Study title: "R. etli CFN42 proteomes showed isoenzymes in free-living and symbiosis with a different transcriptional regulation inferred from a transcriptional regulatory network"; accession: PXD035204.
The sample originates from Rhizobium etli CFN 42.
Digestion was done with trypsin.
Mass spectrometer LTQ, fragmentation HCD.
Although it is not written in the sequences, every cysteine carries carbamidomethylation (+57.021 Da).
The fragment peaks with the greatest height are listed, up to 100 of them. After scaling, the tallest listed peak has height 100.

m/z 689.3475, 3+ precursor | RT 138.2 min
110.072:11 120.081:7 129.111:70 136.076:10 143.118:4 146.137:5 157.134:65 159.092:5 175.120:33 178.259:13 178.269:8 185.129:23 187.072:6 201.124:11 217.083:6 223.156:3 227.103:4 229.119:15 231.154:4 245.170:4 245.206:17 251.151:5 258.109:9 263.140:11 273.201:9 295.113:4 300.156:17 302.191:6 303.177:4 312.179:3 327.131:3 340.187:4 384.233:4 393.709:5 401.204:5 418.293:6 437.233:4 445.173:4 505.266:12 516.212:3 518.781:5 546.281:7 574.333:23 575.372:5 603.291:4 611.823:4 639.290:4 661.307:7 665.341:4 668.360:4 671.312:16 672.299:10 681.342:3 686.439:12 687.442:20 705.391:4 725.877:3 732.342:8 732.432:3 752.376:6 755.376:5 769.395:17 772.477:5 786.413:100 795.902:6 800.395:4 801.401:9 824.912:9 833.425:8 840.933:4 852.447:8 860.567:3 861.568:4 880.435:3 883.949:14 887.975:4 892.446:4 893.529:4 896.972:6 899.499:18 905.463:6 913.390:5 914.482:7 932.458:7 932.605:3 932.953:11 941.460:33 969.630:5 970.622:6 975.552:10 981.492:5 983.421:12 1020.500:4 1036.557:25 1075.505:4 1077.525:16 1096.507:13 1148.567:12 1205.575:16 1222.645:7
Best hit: ALDTQSDLWHLPN[+0.9840]GQTLR
Probability correct: 0.98
Elemental formula: C90H140N26O30
Protein: histidine kinase (RHE_CH00030, Q2KE73)
Species: Rhizobium etli
Order not fixed by the main ion series: A1-L2, P12-N13, G14-L17
Peak annotations: 110.072 = immonium H; 157.134 = a2; 159.092 = immonium W; 175.120 = y1; 185.129 = b2; 201.124 = internal LD-CO; 217.083 = internal DT; 223.156 = internal HL-CO; 229.119 = internal LD; 251.151 = internal HL; 300.156 = b3; 393.709 = y7++; 401.204 = b4; 437.233 = internal LWH; 518.781 = y9++; 574.333 = y5; 611.823 = y10++; 668.360 = y11++; 725.877 = y12++; 769.395 = y13++; 786.413 = y7; 824.912 = y14-NH3++; 833.425 = y14++; 883.949 = y15++; 899.499 = y8; 932.458 = y16-H2O++; 932.953 = y16-NH3++; 941.460 = y16++; 1036.557 = y9; 1222.645 = y10